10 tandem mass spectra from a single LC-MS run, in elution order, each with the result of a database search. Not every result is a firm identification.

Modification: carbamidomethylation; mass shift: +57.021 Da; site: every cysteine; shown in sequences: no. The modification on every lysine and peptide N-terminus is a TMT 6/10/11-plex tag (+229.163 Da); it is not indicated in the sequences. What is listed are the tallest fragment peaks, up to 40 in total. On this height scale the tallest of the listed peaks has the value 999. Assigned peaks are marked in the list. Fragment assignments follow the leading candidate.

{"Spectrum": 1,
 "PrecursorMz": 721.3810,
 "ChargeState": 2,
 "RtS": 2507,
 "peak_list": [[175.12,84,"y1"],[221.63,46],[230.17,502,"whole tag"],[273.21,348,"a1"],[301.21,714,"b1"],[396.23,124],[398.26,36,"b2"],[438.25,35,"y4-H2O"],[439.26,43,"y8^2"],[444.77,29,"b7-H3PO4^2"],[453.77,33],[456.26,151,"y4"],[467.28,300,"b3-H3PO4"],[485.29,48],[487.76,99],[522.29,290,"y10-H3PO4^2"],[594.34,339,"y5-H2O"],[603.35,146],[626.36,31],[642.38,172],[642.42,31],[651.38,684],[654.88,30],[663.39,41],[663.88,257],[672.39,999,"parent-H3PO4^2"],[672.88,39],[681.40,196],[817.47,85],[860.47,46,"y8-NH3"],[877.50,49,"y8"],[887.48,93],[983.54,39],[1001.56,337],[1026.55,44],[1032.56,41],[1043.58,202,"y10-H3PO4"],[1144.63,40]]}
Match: APS(+79.97)PAPRPPSR
Confidence: almost certain

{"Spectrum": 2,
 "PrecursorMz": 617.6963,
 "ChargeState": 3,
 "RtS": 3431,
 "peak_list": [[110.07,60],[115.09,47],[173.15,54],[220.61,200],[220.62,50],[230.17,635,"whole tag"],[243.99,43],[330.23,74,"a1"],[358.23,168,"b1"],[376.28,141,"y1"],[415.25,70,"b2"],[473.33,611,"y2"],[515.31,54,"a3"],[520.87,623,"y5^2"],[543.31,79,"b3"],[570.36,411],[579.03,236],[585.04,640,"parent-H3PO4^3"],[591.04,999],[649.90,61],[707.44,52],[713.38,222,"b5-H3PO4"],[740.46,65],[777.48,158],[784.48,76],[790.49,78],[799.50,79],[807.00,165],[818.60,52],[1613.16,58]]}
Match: QGQTS(+79.97)PIKPK
Confidence: more likely than not
Other candidates: QGQT(+79.97)SPIKPK (less likely)
The site of the modification is ambiguous.

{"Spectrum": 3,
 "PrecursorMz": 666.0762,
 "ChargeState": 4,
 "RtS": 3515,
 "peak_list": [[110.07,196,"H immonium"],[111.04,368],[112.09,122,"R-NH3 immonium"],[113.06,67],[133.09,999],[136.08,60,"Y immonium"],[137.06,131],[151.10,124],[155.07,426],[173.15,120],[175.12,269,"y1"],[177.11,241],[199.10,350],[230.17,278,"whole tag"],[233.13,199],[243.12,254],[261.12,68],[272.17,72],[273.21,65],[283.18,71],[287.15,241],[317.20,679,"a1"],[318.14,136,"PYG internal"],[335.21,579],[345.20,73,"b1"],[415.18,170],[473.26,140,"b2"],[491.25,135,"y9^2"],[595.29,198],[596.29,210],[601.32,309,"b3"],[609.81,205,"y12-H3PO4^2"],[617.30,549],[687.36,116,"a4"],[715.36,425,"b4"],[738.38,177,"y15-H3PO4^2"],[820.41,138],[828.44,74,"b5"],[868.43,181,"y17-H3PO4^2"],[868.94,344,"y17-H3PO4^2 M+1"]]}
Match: DQQNLPYGVTPAS(+79.97)PSGHSQGRR
Confidence: more likely than not
Other candidates: DQQNLPYGVT(+79.97)PASPSGHSQGRR (less likely)
The site of the modification is ambiguous.

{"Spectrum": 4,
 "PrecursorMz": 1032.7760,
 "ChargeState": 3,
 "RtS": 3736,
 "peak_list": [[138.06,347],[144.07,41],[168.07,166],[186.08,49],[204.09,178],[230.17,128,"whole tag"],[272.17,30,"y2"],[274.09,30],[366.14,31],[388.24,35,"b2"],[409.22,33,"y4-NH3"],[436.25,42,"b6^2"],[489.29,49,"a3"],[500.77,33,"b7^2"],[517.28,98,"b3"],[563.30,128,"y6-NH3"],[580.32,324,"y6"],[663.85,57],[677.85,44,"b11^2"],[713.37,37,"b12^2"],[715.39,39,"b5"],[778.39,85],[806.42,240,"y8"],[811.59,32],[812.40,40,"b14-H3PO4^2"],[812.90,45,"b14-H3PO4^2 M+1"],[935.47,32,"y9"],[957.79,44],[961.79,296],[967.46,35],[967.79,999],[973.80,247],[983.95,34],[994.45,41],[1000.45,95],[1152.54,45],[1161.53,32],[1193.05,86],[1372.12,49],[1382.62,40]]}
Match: SAEPTREPGAEAES(+79.97)GSES(+79.97)EPEPGPGPR
Confidence: about even
Other candidates: SAEPTREPGAEAES(+79.97)GS(+79.97)ESEPEPGPGPR (less likely)
The site of the modification is ambiguous.

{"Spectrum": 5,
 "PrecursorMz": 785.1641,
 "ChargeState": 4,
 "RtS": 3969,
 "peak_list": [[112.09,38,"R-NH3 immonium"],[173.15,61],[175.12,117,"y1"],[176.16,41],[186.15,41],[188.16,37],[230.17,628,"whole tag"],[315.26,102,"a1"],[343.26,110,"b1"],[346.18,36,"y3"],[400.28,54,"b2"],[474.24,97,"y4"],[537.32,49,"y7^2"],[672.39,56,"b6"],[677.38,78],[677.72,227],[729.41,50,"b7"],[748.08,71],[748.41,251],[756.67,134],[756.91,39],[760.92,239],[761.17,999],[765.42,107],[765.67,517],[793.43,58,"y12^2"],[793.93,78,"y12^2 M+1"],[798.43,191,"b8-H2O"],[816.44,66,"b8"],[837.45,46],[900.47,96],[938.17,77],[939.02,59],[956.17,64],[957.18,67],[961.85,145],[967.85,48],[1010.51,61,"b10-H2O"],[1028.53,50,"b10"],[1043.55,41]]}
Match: LGTGGGGSPDKS(+79.97)PSAQELKEQGNR
Confidence: more likely than not
Other candidates: LGTGGGGS(+79.97)PDKSPSAQELKEQGNR (less likely)
The site of the modification is ambiguous.

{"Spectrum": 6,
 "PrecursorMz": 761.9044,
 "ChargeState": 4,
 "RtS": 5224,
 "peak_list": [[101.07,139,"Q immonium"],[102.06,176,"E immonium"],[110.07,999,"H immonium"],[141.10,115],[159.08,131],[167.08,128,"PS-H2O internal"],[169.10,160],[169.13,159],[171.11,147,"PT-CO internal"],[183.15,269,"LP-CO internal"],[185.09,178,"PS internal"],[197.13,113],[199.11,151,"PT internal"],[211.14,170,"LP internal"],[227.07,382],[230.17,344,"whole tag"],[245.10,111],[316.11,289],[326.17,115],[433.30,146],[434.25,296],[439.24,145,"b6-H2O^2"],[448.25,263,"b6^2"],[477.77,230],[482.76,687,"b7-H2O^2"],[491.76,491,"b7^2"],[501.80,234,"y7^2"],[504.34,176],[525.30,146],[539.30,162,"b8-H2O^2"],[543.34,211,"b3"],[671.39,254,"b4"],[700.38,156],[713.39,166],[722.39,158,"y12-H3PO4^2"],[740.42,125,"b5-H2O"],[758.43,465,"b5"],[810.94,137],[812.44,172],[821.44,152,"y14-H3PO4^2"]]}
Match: ALEQSHSLPLPTPSSTS(+79.97)PTKGNTR
Confidence: about even
Other candidates: ALEQSHSLPLPTPSS(+79.97)TSPTKGNTR (less likely); ALEQSHSLPLPTPS(+79.97)STSPTKGNTR (less likely); ALEQSHSLPLPTPSST(+79.97)SPTKGNTR (less likely)
The site of the modification is ambiguous.

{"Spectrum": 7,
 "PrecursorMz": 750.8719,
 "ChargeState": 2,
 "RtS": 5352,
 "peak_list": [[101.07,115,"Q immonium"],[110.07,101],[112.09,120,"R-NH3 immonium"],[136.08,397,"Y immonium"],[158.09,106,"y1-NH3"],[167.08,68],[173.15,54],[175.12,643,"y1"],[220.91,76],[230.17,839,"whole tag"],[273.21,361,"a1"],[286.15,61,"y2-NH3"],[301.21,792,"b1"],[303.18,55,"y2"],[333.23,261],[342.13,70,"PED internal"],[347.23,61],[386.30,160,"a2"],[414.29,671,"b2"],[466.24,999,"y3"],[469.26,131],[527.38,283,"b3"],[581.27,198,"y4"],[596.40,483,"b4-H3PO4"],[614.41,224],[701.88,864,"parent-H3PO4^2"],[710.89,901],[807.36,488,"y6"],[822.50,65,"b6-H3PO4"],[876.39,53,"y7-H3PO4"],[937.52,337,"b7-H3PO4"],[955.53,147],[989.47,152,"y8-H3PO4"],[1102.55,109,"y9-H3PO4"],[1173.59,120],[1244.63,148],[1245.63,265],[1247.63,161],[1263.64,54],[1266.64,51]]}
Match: ALLS(+79.97)PEDYQR
Confidence: almost certain

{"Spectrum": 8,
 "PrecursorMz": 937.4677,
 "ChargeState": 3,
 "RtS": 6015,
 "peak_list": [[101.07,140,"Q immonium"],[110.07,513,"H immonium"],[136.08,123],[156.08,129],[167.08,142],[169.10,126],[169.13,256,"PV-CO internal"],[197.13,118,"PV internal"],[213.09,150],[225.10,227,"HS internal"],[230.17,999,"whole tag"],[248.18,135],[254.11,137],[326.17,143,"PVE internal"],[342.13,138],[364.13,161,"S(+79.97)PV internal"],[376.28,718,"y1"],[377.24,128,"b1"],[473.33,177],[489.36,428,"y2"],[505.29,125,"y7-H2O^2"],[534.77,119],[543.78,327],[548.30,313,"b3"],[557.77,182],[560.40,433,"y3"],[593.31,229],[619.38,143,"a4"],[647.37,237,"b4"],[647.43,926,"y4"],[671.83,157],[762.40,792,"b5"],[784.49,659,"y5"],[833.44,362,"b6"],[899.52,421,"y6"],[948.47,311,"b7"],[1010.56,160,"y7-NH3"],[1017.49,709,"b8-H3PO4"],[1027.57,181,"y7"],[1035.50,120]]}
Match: FGNVDADS(+79.97)PVEETIQDHSALK
Confidence: highly likely
Other candidates: FGNVDADSPVEET(+79.97)IQDHSALK (less likely)
The site of the modification is ambiguous.

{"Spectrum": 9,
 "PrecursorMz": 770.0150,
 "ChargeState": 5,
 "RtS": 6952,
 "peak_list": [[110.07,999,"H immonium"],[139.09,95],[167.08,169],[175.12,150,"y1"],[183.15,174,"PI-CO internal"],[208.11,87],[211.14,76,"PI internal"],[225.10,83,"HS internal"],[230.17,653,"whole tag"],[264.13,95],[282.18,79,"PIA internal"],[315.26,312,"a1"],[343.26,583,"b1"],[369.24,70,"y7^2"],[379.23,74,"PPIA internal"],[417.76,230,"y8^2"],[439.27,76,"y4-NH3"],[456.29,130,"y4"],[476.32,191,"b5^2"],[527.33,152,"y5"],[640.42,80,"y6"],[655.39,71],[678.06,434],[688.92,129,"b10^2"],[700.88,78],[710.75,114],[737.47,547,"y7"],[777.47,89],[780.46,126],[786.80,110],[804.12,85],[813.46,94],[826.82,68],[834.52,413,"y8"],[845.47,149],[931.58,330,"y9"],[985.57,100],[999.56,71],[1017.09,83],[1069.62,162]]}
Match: LPPGKPGVGDVSRPFS(+79.97)PPIHSSS(+79.97)PPPIAPLAR
Confidence: less likely
Other candidates: LPPGKPGVGDVSRPFSPPIHS(+79.97)SS(+79.97)PPPIAPLAR (less likely); LPPGKPGVGDVSRPFSPPIHSS(+79.97)S(+79.97)PPPIAPLAR (less likely); LPPGKPGVGDVS(+79.97)RPFSPPIHSSS(+79.97)PPPIAPLAR (less likely)
The site of the modification is ambiguous.

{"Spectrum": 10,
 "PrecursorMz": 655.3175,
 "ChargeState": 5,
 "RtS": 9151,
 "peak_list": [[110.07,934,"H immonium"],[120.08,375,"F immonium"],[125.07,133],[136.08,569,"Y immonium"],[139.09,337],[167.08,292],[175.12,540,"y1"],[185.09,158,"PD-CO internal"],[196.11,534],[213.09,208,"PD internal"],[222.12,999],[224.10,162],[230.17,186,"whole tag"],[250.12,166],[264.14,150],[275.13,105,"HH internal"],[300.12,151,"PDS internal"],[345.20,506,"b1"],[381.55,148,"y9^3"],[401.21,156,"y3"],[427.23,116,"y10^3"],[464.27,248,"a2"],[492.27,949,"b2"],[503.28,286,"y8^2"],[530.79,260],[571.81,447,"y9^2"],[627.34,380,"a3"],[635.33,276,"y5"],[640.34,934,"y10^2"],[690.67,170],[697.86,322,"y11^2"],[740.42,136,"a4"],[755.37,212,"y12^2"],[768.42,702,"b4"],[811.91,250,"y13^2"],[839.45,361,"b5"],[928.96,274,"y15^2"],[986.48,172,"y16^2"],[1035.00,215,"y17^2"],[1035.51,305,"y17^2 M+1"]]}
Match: DFYLATS(+79.97)PPDSFLDDHHLTRPHPER
Confidence: highly likely
Other candidates: DFYLAT(+79.97)SPPDSFLDDHHLTRPHPER (less likely)
The site of the modification is ambiguous.

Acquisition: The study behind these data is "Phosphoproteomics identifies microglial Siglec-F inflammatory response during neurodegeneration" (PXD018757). Species sampled: Mus musculus. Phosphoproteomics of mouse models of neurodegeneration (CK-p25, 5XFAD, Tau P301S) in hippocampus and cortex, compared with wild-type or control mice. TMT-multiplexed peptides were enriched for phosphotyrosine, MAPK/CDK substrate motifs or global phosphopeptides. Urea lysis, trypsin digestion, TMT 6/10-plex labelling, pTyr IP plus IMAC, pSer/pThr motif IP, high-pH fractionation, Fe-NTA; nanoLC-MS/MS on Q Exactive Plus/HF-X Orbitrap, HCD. Conditions of this sample: method: TMT labelled, phosphopeptide enrichment, LC-MS/MS. For digestion, trypsin was used. Fragment ions were generated by HCD.